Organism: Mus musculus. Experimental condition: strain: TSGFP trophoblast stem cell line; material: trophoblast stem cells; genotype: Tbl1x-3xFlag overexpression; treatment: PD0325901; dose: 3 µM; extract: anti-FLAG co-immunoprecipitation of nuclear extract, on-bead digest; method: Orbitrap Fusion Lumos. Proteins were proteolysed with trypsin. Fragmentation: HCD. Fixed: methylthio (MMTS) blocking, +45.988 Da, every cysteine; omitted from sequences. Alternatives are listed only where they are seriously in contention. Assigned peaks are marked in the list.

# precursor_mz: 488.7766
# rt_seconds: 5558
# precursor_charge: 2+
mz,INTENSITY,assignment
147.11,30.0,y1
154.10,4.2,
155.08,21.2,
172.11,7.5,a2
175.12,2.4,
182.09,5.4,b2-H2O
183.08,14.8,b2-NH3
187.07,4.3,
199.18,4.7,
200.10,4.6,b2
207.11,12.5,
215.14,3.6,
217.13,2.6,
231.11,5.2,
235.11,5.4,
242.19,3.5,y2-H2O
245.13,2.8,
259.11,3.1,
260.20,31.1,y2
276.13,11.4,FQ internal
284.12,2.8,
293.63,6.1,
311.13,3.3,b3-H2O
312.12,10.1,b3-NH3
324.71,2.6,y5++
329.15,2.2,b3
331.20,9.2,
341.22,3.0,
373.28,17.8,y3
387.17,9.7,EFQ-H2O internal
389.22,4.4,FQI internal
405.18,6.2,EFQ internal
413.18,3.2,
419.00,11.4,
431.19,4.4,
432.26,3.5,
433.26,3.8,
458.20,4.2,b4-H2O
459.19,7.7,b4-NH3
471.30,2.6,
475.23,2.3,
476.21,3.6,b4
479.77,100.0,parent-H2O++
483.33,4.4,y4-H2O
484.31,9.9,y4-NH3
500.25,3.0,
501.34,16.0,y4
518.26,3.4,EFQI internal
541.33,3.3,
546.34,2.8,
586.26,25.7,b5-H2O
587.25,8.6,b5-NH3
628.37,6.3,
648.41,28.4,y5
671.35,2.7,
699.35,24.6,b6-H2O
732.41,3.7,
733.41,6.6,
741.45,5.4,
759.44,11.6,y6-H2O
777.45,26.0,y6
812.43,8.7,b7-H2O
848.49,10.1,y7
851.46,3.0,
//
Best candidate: QAEFQILK (0.99)
Mods: none
Elemental formula: C45H73N11O13
Bonds covered: 7 of 7
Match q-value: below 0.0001
Source protein: MORC family CW-type zinc finger protein 4 (Morc4, Q8BMD7)
Protein positions: 827-834
Neutral mass: 975.539 Da